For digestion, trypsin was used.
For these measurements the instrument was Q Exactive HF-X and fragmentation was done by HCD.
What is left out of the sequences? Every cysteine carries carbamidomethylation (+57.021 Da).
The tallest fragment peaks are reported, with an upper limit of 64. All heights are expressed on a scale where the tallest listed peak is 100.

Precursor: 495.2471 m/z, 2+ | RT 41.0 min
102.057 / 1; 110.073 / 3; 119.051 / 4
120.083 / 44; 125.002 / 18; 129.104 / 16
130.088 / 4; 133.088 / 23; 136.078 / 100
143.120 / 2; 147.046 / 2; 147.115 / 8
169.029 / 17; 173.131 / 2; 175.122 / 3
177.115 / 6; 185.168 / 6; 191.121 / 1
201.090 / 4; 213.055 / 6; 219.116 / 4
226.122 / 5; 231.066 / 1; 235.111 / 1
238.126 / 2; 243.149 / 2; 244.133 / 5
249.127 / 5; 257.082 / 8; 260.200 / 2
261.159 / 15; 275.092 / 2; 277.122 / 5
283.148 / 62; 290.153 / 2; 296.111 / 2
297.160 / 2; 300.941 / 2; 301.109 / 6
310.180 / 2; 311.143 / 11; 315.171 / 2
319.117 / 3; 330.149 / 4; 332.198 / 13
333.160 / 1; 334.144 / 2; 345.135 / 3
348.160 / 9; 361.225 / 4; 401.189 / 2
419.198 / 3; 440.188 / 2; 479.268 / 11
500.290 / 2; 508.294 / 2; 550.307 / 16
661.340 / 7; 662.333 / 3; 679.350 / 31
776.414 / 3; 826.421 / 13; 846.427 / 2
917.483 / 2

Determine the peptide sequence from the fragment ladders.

Neutral precursor mass: 988.480 Da, from m/z 495.2471 at charge 2+.

y-ion series, C-terminus onward, starting at 19.018 (water plus a proton):
y1 147.115: +128.097 = K
y2 261.159: +114.044 = N
y3 332.198: +71.039 = A
y4 479.268: +147.070 = F
y5 550.307: +71.039 = A
y6 679.350: +129.043 = E
y7 826.421: +147.071 = F
Last y -> MH+ (whole peptide): 163.07 = Y

Starting from a proton (1.007), the b series reads from the N-terminus:
b2 311.143: +310.136 = possibly F + Y
b3 440.188: +129.045 = E

The peptide YFEAFANK is the match, with a theoretical mass of 988.465 Da.

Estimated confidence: very high, 99%
Marked peaks: [(147.115, "y1+"), (261.159, "y2+"), (332.198, "y3+"), (479.268, "y4+"), (550.307, "y5+"), (679.350, "y6+"), (826.421, "y7+"), (311.143, "b2+"), (440.188, "b3+"), (129.104, "y1-H2O+"), (130.088, "y1-NH3+"), (243.149, "y2-H2O+"), (244.133, "y2-NH3+"), (315.171, "y3-NH3+"), (661.340, "y6-H2O+"), (283.148, "a2+"), (191.121, "internal AF-CO"), (201.090, "internal EA"), (219.116, "internal AF"), (249.127, "internal FE-CO"), (277.122, "internal FE"), (290.153, "internal AFA"), (330.149, "internal FEA-H2O"), (333.160, "internal FAN"), (348.160, "internal FEA"), (419.198, "internal EAFA"), (102.057, "immonium E"), (120.083, "immonium F"), (136.078, "immonium Y")]